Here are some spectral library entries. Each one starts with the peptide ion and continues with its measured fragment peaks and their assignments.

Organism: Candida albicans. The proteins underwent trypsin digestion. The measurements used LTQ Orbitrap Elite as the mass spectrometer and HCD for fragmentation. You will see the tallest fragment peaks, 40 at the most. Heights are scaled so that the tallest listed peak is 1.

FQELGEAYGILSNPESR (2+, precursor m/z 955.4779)
110.072(0.514)
120.082(0.819) = Imm-F
129.103(0.289)
130.087(0.141)
136.077(0.305) = Imm-Y
147.114(0.175)
159.092(0.237)
165.103(0.249)
175.120(0.227) = y1
248.162(0.150)
258.110(0.204) = internal QE
259.108(0.130) = b2-17
272.174(0.207)
276.135(0.331) = b2
336.132(0.131)
354.142(0.156)
405.179(0.229) = b3
411.164(0.178)
414.274(0.155)
488.247(0.214) = y4
605.309(0.290)
676.384(0.163)
689.327(0.165) = y6
718.389(0.137)
802.407(0.233) = y7
848.950(0.221)
849.436(0.139)
939.488(0.141)
947.971(0.179)
957.520(1.000)
972.519(0.362) = y9
1018.528(0.163)
1135.581(0.298) = y10
1206.612(0.270) = y11
1207.600(0.153)
1341.694(0.143)
1389.690(0.174)
1392.674(0.337) = y13
1505.742(0.157) = y14
1559.844(0.205)
P(correct): 0.99

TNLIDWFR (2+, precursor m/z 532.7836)
102.056(0.098)
120.082(0.805) = Imm-F
129.067(0.308)
129.103(0.206)
136.077(0.299)
143.119(0.092)
147.114(0.115)
157.135(0.091)
158.093(0.156) = y1-17
159.093(0.200) = Imm-W
171.078(0.112)
175.120(0.540) = y1
188.104(0.112) = a2
199.073(0.177) = b2-17
199.182(0.147)
200.141(0.131)
201.124(0.084)
215.115(0.105)
215.140(0.087)
216.099(1.000) = b2
232.142(0.108)
233.166(0.176)
284.162(0.233)
305.163(0.150) = y2-17
322.189(0.091) = y2
329.183(0.129) = b3
345.227(0.196)
397.247(0.157)
416.264(0.496)
508.270(0.512) = y3
515.333(0.601)
619.272(0.103)
623.298(0.685) = y4
628.418(0.374)
736.382(0.486) = y5
759.356(0.283)
806.487(0.085)
849.466(0.332) = y6
858.425(0.267)
971.510(0.159)
P(correct): 0.99